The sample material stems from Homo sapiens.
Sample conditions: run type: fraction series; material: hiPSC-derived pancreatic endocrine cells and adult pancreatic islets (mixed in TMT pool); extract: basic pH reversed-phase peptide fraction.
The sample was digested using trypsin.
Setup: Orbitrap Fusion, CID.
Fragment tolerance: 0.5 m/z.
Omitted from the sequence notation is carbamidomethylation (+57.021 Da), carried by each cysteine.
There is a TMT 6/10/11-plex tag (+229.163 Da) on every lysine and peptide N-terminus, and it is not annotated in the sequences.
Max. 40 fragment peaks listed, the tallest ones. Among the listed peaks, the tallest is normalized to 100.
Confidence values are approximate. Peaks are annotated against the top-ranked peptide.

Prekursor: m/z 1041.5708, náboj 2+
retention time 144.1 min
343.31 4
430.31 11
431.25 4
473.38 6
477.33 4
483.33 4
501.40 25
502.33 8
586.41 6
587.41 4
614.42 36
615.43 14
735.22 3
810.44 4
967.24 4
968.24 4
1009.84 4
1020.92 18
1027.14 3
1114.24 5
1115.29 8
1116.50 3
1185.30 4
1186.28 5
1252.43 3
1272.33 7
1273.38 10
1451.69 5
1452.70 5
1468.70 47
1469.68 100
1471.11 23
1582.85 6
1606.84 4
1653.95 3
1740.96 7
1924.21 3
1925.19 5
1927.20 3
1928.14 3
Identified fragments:
343.31: b1
430.31: b2
431.25: b2 isotope
477.33: y2
483.33: b3-H2O
501.40: b3
502.33: b3 isotope
586.41: a4
614.42: b4
615.43: b4 isotope
810.44: b6
967.24: y6
968.24: b8
1114.24: y7
1115.29: b9
1185.30: y8
1272.33: y9
1451.69: y11-NH3
1452.70: y11-NH3 isotope
1468.70: y11
Possible identities: {"LSAIPVSAFCNSETK": 0.99}
Modifications: only the fixed ones | Calculated monoisotopic mass: 2081.1233 Da | Precursor error: +1.8 ppm | Share of listed intensity explained: 49% | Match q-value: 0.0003 | Organism: Homo sapiens | Measured neutral mass: 2081.127 Da